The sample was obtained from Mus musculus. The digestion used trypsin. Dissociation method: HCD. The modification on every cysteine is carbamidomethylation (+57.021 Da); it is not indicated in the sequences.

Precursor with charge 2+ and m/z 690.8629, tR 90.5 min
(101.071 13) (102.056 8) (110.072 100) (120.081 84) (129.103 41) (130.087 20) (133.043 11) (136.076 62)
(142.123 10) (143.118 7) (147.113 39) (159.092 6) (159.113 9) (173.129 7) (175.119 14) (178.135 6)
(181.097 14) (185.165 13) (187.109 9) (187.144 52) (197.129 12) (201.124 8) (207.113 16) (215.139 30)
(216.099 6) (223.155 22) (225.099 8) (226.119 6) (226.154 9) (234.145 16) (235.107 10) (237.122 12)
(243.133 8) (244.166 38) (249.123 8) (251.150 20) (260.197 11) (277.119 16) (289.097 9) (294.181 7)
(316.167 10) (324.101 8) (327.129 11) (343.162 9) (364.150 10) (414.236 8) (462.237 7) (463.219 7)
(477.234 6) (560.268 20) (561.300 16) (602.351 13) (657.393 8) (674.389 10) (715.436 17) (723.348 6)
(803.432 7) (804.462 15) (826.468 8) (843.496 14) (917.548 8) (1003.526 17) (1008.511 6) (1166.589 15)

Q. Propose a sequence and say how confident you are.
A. LTYCQINDIIK
Confidence: confident, 99%

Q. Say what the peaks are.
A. {"147.113": "y1", "260.197": "y2", "602.351": "y5", "715.436": "y6", "843.496": "y7", "1003.526": "y8", "1166.589": "y9", "215.139": "b2", "129.103": "y1-H2O", "130.087": "y1-NH3", "826.468": "y7-NH3", "197.129": "b2-H2O", "187.144": "a2", "343.162": "int. IND", "101.071": "imm(Q)", "133.043": "imm(C(cam))", "136.076": "imm(Y)"}